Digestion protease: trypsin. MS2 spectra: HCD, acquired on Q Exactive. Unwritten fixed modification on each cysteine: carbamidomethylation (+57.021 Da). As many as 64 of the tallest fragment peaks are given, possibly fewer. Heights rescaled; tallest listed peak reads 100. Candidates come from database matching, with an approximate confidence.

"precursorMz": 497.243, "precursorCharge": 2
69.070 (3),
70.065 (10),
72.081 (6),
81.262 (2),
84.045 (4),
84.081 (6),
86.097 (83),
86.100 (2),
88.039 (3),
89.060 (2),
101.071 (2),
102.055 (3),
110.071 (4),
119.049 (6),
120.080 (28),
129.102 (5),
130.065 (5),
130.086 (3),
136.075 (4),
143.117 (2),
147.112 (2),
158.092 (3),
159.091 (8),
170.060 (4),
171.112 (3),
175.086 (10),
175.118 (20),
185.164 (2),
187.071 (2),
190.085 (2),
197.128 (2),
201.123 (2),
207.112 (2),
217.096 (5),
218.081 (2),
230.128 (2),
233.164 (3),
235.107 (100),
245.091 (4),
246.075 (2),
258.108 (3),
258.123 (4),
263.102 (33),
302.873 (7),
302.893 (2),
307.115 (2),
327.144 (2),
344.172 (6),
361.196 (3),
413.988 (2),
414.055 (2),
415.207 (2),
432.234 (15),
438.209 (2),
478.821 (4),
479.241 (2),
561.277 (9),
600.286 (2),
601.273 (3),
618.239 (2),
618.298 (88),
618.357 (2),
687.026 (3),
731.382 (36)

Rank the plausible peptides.
- DFIGEAWR, probability 99%

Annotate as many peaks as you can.
  175.118 y1
  361.196 y2
  432.234 y3
  561.277 y4
  618.298 y5
  731.382 y6
  263.102 b2
  158.092 y1-NH3
  344.172 y2-NH3
  415.207 y3-NH3
  600.286 y5-H2O
  601.273 y5-NH3
  245.091 b2-H2O
  88.039 a1
  235.107 a2
  143.117 internal IG-CO
  171.112 internal IG
  187.071 internal GE
  230.128 internal AW-CO
  258.108 internal GEA
  258.123 internal AW
  84.045 immonium E-H2O
  86.097 immonium L/I
  102.055 immonium E
  120.080 immonium F
  159.091 immonium W